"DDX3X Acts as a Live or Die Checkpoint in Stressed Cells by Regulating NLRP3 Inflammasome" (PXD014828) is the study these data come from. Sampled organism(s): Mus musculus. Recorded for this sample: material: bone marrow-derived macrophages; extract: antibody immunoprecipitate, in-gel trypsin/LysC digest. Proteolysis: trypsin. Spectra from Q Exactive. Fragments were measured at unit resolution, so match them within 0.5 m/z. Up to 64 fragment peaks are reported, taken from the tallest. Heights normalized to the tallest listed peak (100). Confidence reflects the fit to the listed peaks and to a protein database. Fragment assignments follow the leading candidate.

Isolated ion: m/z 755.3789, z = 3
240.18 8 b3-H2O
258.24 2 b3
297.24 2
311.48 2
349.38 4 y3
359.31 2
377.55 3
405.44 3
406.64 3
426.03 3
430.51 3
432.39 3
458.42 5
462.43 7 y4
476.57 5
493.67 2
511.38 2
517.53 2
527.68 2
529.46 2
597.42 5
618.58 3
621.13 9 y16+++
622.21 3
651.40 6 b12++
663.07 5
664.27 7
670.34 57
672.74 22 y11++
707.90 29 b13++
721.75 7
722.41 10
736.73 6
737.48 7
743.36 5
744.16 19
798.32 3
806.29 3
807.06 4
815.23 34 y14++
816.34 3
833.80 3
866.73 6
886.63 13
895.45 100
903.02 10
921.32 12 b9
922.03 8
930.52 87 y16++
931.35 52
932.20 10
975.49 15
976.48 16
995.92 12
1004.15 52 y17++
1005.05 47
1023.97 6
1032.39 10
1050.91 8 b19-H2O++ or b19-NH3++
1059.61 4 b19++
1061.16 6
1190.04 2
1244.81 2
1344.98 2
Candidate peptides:
1. GSLFAC[+57.0215]SVVH[+57.0215]EGLHNHLTTK	uncertain
2. GSLFAC[+57.0215]SVVHE[+57.0215]GLHNHLTTK	outside chance
The site of the modification is ambiguous.
Precursor neutral mass: 2263.115 Da